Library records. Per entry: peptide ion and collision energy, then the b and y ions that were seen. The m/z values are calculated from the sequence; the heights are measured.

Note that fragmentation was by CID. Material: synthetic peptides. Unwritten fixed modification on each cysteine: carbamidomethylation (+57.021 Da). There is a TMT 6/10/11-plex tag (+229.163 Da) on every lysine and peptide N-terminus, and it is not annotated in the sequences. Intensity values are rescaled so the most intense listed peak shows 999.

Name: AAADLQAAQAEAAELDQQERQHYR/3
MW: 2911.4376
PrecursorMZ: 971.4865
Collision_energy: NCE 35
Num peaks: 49
301.207 100 b1
338.182 30 y2
372.244 100 b2
380.204 190 y5 2+
443.282 80 b3
475.241 70 y3
508.755 20 y7 2+
558.308 569 b4
572.784 999 y8 2+
603.300 100 y4
630.297 70 y9 2+
671.393 110 b5
686.839 170 y10 2+
751.361 50 y11 2+
759.401 80 y5
786.879 70 y12 2+
799.451 240 b6
822.398 360 y13 2+
870.488 170 b7
886.919 30 y14 2+
888.443 150 y6
922.438 200 y15 2+
941.525 280 b8
986.467 40 y16 2+
1021.986 90 y17 2+
1057.504 240 y18 2+
1069.584 160 b9
1121.533 150 y19 2+
1140.621 90 b10
1144.561 220 y8
1155.580 100 b20 2+
1178.075 909 y20 2+
1219.609 60 b21 2+
1235.589 320 y21 2+
1259.588 30 y9
1269.664 200 b11
1271.107 160 y22 2+
1288.139 150 b22 2+
1306.626 599 y23 2+
1340.701 80 b12
1369.670 460 b23 2+
1372.672 30 y10
1411.738 60 b13
1501.714 10 y11
1540.781 100 b14
1643.788 10 y13
1653.865 40 b15
1768.891 430 b16
1896.950 30 b17

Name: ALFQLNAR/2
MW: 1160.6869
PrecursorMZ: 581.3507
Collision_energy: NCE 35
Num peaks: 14
175.119 100 y1
246.156 70 y2
301.207 509 b1
360.199 80 y3
414.291 539 b2
473.283 130 y4
561.360 539 b3
601.342 170 y5
689.418 999 b4
748.410 649 y6
802.502 549 b5
861.494 709 y7
916.545 470 b6
987.582 390 b7

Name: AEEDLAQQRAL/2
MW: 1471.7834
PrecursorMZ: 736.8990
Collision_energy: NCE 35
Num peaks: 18
301.207 60 b1
359.240 20 y3
430.250 110 b2
487.299 40 y4
559.292 90 b3
615.357 40 y5
635.833 400 b9 2+
671.352 130 b10 2+
674.319 989 b4
686.394 110 y6
787.404 180 b5
799.478 999 y7
858.441 250 b6
914.505 130 y8
986.499 180 b7
1043.548 120 y9
1114.558 70 b8
1172.591 100 y10

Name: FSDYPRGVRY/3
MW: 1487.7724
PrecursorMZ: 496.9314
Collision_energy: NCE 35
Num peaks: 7
374.217 190 y6 2+
437.251 50 y3
455.748 999 y7 2+
576.306 20 b8 2+
579.298 460 b3
654.357 20 b9 2+
742.361 20 b4